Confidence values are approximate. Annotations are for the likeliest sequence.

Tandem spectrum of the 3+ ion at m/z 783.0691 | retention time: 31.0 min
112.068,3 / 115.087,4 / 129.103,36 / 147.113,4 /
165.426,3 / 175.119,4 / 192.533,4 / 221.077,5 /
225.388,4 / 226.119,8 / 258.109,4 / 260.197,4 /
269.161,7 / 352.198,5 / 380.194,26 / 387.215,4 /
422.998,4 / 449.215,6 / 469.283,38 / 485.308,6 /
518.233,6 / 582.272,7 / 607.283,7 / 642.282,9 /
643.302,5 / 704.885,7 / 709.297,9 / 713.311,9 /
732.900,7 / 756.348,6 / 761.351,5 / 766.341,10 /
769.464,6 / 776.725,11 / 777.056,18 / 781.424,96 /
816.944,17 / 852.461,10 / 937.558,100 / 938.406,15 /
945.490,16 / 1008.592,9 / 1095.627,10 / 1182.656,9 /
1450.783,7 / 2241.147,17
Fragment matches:
ion	m/z
y8	937.558
y15++	781.424
y8++	469.283
y1-H2O	129.103
int(PGPQ)	380.194
y16++	816.944
y19++	945.490
y17++	852.461
y10	1095.627
y9	1008.592
y11	1182.656
int(PQ)	226.119
y14++	732.900
y4	485.308
y6	769.464
y2	260.197
int(GEA)	258.109
y1	147.113
Proposed sequence: (+42.01)-ETGKGEAAPGPQSSAPAQRPQLK
Estimated probability: 99%
Competing matches: none
Elemental formula: C99H163N31O35
Precursor mass error: -3.1 ppm
Bonds covered: 13 of 22
Protein match: Protein phosphatase 1 regulatory subunit 15A (PPP1R15A, O75807)
Organism: Homo sapiens
Observed mass: 2346.185 Da

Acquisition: The sample originates from Homo sapiens. The peptides come from proteins digested with trypsin. Which fragmentation method? HCD.